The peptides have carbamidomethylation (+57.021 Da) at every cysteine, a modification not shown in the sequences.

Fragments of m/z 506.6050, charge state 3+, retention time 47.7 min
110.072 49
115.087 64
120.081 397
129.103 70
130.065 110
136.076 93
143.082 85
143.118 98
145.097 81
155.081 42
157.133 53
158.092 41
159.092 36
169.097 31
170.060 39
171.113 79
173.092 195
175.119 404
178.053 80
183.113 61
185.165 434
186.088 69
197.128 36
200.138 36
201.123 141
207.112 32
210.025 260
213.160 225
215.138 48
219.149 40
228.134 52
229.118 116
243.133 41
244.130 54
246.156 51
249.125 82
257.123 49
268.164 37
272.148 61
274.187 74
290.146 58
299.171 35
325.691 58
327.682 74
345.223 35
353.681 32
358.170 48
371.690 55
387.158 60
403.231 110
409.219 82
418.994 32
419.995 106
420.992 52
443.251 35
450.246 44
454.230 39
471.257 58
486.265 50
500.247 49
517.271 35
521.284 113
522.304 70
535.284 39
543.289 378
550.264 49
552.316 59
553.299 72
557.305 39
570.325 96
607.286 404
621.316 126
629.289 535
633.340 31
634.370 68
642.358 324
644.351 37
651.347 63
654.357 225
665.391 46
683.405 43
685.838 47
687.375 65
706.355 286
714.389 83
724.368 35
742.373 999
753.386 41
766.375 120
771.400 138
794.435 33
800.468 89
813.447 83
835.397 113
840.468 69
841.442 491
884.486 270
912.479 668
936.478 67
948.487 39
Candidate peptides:
* VLTAANLEVGM[Oxidation]LDR - 99%
Molecular formula: C64H112N18O22S; Precursor error: +0.8 ppm; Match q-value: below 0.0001; From protein: Proteasome subunit alpha (prcA, Q0RLT6); Protein positions: 202-215; Neutral mass: 1516.793 Da
What each peak is:
mz,ion
158.092,y1-NH3
175.119,y1
185.165,a2
213.160,b2
244.130,internal TAA
257.123,internal AAN
290.146,y2
299.171,internal ANL
353.681,y6(2+)
358.170,internal TAAN
403.231,y3
486.265,y4-CH4SO
543.289,y5-CH4SO
550.264,y4
552.316,b6-H2O
553.299,b6-NH3
570.325,b6
607.286,y5
642.358,y6-CH4SO
665.391,b7-H2O
683.405,b7
706.355,y6
771.400,y7-CH4SO
794.435,b8-H2O
835.397,y7
884.486,y8-CH4SO
948.487,y8

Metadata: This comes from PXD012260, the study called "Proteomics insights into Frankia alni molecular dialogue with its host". The sample under study is from Frankia alni ACN14a. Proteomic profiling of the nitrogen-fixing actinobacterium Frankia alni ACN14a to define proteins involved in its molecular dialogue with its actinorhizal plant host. Conditions of this sample: strain: ACN14a. The protein sample was treated with trypsin for digestion. Spectrometer: Q Exactive.